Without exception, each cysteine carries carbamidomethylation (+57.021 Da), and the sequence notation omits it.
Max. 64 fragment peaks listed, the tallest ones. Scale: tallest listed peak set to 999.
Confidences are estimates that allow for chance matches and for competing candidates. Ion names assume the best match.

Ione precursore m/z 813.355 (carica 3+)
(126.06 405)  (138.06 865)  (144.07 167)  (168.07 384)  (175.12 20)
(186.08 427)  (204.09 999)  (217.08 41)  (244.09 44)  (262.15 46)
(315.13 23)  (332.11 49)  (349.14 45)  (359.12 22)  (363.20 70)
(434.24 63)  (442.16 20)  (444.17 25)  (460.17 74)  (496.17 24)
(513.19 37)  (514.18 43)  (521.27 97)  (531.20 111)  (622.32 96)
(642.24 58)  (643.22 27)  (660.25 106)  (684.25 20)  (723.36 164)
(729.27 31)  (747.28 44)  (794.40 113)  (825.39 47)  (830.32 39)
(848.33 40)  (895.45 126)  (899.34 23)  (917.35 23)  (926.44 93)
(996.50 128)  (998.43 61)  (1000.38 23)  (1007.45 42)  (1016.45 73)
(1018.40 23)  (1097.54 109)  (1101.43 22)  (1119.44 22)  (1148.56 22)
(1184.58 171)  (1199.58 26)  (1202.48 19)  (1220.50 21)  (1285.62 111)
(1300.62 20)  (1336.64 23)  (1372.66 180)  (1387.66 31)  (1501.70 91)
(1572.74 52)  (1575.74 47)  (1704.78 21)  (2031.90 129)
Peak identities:
- 138.06: HexNAc fragment
- 144.07: HexNAc fragment
- 168.07: HexNAc-2H2O
- 175.12: y1
- 186.08: HexNAc-H2O
- 204.09: HexNAc
- 217.08: b2
- 244.09: internal DQ
- 262.15: y2
- 315.13: internal DQA
- 332.11: b3
- 359.12: internal DDQ
- 363.20: y3
- 434.24: y4
- 442.16: b4-H2O
- 444.17: internal DQAE
- 460.17: b4
- 513.19: b5-H2O
- 514.18: b5-NH3
- 521.27: y5
- 531.20: b5
- 622.32: y6
- 642.24: b6-H2O
- 643.22: b6-NH3
- 660.25: b6
- 723.36: y7
- 729.27: b7-H2O
- 747.28: b7
- 794.40: y8
- 830.32: b8-H2O
- 848.33: b8
- 895.45: y9
- 917.35: b9-H2O
- 996.50: y10
- 1016.45: Y0++
- 1018.40: b10-H2O
- 1097.54: y11
- 1119.44: b11-H2O
- 1184.58: y12
- 1220.50: b12-H2O
- 1285.62: y13
- 1372.66: y14
- 1501.70: y15
- 1572.74: y16
- 2031.90: Y0
Suggested sequence: TDDQAESTSTTTATTSATSR, carrying O-linked sugar of composition HexNAc2 (+406.159 Da) at an undetermined site
Estimated confidence: probable
Also possible: none in contention
Measured neutral mass: 2437.043 Da

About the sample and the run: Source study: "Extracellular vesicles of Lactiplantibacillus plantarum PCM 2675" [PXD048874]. Experimental condition: organism: Lactiplantibacillus plantarum; strain: PCM 2675; material: extracellular vesicles; medium: MRS agar. Protease: trypsin. The experiment used Q Exactive HF as its mass spectrometer.